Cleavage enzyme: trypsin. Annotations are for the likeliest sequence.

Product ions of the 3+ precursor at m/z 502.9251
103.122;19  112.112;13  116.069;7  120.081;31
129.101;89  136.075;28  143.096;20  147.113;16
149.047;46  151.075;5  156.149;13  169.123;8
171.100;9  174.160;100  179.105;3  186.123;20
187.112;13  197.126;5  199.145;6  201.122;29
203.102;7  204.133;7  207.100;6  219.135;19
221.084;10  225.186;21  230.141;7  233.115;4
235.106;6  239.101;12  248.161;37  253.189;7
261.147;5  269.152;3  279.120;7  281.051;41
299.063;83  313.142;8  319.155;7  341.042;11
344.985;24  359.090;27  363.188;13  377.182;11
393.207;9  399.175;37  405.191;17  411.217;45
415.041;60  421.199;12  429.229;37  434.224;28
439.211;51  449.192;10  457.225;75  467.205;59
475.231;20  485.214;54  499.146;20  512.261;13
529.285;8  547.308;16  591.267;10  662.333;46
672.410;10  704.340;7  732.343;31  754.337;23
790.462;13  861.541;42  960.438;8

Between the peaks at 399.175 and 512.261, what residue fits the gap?
A residue mass of 113.084, that of leucine or isoleucine (L/I), matches the observed gap of 113.086.

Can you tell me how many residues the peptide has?
The peptide is 13 residues long.

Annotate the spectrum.
129.101 (y(1)-18), 662.333 (y(6)), 248.161 (y(2)), 399.175 (b(3)), 120.081 (imm(F)), 732.343 (b(6)), 136.075 (imm(Y)), 434.224 (y(4)), 547.308 (y(5)), 147.113 (y(1)), 512.261 (b(4)), 363.188 (y(3)), 116.069 (y(2)-17^2+)

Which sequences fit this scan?
FNHIYGIDLADTK
Reliability: very strong, 99%

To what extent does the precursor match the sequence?
That is an error of +1.3 ppm, since the calculated m/z is 502.9244.